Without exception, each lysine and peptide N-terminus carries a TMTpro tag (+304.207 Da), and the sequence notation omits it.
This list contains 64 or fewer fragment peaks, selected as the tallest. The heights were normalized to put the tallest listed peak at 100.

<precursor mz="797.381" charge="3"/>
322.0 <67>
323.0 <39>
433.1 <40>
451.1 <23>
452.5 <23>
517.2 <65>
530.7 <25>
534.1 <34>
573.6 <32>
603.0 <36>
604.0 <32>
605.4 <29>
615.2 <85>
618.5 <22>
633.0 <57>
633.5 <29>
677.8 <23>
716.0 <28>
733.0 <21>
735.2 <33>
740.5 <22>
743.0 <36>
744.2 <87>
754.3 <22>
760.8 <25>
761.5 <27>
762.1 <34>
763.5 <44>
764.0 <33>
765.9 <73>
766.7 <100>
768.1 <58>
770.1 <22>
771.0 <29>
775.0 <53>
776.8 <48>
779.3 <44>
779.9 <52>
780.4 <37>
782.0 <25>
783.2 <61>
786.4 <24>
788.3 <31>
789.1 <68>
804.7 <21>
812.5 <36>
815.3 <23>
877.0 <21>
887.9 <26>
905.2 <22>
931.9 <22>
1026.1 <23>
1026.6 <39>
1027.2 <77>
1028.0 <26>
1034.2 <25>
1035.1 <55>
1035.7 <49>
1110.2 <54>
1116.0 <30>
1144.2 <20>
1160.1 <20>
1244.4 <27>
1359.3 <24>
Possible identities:
  QAVYHENTYNVNTDDFR - good
Mods: only the fixed ones
Formula: C98[13C]7H153N27[15N]2O35
Calculated monoisotopic mass: 2389.1259 Da
Bond coverage: 5 of 16
Fragment ions:
322.0,y2
433.1,b1
452.5,b5^2
573.6,b7^2
744.2,y12^2
754.3,b10-17^2 or b10-18^2
812.5,b11^2
1026.1,b15-18^2
1035.1,b15^2
1244.4,y10

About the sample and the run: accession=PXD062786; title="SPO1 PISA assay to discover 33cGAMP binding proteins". Source species: Bacillus phage SPO1. Sample conditions: material: phage-infected cell lysate; extract: soluble protein after heat treatment (PISA); multiplexed conditions: buffer control, 3′3′-cGAMP 200 µM, 3′3′-cGG 200 µM; heat gradient 48–58 °C. For digestion, trypsin was used. Measured on Orbitrap Eclipse (CID). Fragment tolerance: 0.5 m/z.